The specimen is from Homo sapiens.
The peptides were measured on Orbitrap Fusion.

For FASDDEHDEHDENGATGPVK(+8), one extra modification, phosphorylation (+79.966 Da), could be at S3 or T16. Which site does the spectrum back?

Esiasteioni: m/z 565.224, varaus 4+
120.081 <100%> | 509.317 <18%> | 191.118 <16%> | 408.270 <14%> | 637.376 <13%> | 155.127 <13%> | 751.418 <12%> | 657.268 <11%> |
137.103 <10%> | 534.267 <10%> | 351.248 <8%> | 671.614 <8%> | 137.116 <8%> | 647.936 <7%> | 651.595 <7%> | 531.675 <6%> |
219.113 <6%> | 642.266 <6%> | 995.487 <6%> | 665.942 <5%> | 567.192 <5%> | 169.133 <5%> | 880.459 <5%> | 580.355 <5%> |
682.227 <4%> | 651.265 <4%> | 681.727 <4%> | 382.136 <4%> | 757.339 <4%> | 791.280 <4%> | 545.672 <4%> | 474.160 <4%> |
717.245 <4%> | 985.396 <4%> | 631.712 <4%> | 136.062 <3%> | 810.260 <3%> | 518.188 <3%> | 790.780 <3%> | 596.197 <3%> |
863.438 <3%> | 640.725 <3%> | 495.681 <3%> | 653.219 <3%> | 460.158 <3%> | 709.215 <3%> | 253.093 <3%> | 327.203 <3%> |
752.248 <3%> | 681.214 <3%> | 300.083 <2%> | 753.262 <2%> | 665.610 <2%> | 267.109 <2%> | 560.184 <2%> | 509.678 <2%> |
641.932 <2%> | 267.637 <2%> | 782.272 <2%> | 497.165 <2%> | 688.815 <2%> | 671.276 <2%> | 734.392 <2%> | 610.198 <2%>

S3 bears the modification, and the peptide is FAS(ph)DDEHDEHDENGATGPVK(+8). Placement on S3 fits y5 at 509.317, y7 at 637.376 and y8 at 751.418; placement on T16 does not.

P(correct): 99%
Marked peaks: immonium F = 120.081 | y1-H2O = 137.116 | y1 = 155.127 | a2 = 191.118 | b2 = 219.113 | int(HD) = 253.093 | int(EH) = 267.109 | y3 = 351.248 | int(DEH) = 382.136 | y4 = 408.270 | int(DDEH) = 497.165 | y5 = 509.317 | b5-H3PO4 = 518.188 | b14+++ = 560.184 | y6 = 580.355 | y7 = 637.376 | b11-H3PO4++ = 640.725 | y13++ = 688.815 | y8-NH3 = 734.392 | y8 = 751.418 | y14++ = 757.339 | b14-H3PO4++ = 790.780 | b14-H3PO4++ isotope = 791.280 | y9-NH3 = 863.438 | y9 = 880.459 | y10 = 995.487